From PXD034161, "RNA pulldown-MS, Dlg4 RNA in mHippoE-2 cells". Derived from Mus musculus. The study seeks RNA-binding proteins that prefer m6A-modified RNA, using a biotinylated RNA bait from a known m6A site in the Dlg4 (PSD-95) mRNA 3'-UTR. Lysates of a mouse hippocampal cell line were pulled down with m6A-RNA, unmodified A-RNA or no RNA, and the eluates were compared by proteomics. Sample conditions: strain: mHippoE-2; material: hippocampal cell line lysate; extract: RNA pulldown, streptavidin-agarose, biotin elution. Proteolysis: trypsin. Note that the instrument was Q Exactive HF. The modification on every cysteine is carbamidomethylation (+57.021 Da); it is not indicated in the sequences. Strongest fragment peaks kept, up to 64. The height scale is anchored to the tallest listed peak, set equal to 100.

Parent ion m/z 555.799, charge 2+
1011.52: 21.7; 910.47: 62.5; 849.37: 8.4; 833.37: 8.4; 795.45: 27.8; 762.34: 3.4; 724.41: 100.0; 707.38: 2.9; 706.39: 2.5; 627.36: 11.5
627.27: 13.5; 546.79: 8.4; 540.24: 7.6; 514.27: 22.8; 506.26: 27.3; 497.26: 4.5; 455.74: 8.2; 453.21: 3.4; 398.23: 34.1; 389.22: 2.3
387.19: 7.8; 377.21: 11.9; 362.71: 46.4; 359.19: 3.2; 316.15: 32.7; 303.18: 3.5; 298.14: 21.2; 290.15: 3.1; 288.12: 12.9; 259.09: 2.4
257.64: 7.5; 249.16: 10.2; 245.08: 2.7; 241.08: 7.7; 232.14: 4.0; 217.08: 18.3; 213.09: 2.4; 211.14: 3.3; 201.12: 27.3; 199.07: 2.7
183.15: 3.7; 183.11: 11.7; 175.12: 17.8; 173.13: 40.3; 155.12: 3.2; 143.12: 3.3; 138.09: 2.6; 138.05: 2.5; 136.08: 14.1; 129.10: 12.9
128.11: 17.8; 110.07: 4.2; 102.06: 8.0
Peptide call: VTDAPIHTTR
Reliability: 0.99
PTMs: none | Formula: C47H79N15O16 | Intensity explained: 79% | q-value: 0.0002 | Protein: CDKN2A-interacting protein (Cdkn2aip, Q8BI72) | Position in protein: 102-111 | Taxon: Mus musculus | Order not fixed by the main ion series: none
Fragment matches:
y6: 724.41
y8: 910.47
y6²⁺: 362.71
a2: 173.13
y7²⁺: 398.23
b3: 316.15
y7: 795.45
y9²⁺: 506.26
b2: 201.12
y4: 514.27
y9: 1011.52
b3-H2O: 298.14
internal TD: 217.08
y1: 175.12
internal TDA: 288.12
y3: 377.21
b2-H2O: 183.11
y5: 627.36
precursor-H2O²⁺: 546.79
y8²⁺: 455.74
b4: 387.19
y9-H2O²⁺: 497.26
imm H: 110.07
internal PI-CO: 183.15
internal PI: 211.14
a4: 359.19
y6-NH3: 707.38
internal TD-H2O: 199.07
y7-H2O²⁺: 389.22